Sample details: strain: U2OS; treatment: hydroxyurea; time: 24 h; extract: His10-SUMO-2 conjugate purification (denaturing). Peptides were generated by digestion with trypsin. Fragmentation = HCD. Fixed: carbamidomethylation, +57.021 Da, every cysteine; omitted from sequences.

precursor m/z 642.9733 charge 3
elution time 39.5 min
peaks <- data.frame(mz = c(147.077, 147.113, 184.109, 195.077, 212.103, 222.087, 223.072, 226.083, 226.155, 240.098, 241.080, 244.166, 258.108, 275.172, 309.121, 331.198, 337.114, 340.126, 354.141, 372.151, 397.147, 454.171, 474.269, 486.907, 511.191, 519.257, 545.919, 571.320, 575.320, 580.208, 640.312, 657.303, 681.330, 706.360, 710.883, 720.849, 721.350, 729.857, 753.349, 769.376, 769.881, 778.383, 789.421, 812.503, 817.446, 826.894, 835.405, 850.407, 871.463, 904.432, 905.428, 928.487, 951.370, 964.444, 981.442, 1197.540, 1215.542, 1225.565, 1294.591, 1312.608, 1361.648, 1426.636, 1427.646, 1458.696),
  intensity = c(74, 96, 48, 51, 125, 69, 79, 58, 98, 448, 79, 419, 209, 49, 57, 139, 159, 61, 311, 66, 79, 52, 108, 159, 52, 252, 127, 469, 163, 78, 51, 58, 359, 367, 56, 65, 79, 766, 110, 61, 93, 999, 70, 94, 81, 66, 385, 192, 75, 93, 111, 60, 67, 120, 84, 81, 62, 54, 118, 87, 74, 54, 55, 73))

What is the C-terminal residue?
Lysine (K).

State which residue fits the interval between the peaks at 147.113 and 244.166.
Between the peaks lies a gap of 97.053, matching proline (P), for which the residue mass is 97.053.

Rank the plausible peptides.
EQNPPPARSEDMPFSPK
Confidence: 99%

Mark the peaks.
ion	m/z
y(14)^2+	778.38
y(13)^2+	729.86
b(2)-H2O	240.10
y(2)	244.17
y(15)^2+	835.41
y(6)	706.36
y(12)^2+	681.33
b(3)-H2O	354.14
y(14)^3+	519.26
b(2)	258.11
y(5)	575.32
y(3)	331.20
int. NP	212.10
y(2)-H2O	226.16
y(1)	147.11
y(14)-H2O^2+ iso1	769.88
y(13)-NH3^2+	721.35
b(2)-NH3	241.08
y(12)	1361.65
y(13)	1458.70
y(15)-NH3^2+	826.89
b(3)	372.15
y(13)-H2O^2+	720.85
y(14)-H2O^2+	769.38
int. NP-CO	184.11